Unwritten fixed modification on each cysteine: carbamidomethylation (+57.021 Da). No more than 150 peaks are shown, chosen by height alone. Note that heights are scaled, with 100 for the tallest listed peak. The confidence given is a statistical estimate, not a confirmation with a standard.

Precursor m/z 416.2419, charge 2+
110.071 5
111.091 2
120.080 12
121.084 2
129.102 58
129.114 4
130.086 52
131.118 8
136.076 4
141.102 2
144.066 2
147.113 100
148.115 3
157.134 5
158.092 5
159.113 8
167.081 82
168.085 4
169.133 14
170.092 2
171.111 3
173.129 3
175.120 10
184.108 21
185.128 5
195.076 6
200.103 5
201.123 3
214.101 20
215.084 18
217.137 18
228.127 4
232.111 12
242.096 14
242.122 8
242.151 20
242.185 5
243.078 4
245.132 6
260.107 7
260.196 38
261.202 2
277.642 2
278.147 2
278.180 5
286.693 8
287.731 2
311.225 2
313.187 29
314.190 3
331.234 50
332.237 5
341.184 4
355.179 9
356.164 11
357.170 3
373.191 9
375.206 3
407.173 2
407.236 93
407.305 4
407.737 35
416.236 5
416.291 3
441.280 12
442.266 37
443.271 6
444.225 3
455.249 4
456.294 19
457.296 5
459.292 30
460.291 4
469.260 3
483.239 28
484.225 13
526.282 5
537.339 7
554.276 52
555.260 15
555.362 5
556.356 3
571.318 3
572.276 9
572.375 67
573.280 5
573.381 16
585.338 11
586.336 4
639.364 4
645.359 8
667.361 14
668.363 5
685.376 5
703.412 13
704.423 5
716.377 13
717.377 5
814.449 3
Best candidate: QMLQALK, 99%
Formula: C36H66N10O10S | Theoretical neutral mass: 830.4684 Da | Precursor mass error: +1.0 ppm | Share of listed intensity explained: 70%
Ion assignments:
m/z 129.102: y1-H2O
m/z 130.086: y1-NH3
m/z 147.113: y1
m/z 148.115: y1 iso1
m/z 157.134: int AL-CO
m/z 185.128: int AL
m/z 200.103: int QA
m/z 217.137: int ML-CO
m/z 232.111: a2
m/z 242.096: b2-H2O
m/z 242.151: int LQ
m/z 242.185: y2-H2O
m/z 243.078: b2-NH3
m/z 245.132: int ML
m/z 260.107: b2
m/z 260.196: y2
m/z 261.202: y2 iso1
m/z 278.180: y5-NH3++
m/z 286.693: y5++
m/z 313.187: int LQA
m/z 314.190: int LQA iso1
m/z 331.234: y3
m/z 332.237: y3 iso1
m/z 355.179: b3-H2O
m/z 356.164: b3-NH3
m/z 357.170: b3-NH3 iso1
m/z 373.191: b3
m/z 407.236: prec-H2O++
m/z 407.737: prec-H2O++ iso1
m/z 441.280: y4-H2O
m/z 442.266: y4-NH3
m/z 443.271: y4-NH3 iso1
m/z 444.225: int MLQA
m/z 459.292: y4
m/z 460.291: y4 iso1
m/z 483.239: b4-H2O
m/z 484.225: b4-NH3
m/z 554.276: b5-H2O
m/z 555.260: b5-NH3
m/z 572.375: y5
m/z 573.381: y5 iso1
m/z 667.361: b6-H2O
m/z 668.363: b6-H2O iso1
m/z 685.376: b6
m/z 703.412: y6

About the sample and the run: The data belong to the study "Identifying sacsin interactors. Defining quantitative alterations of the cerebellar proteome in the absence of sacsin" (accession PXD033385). The study's record names Homo sapiens and Mus musculus. Sample conditions: strain: C57BL/6; material: cerebellum; genotype: Sacs knockout; extract: whole tissue lysate (8 M urea); method: Orbitrap Exploris 480. The proteins underwent trypsin digestion. How were the ions fragmented? By HCD.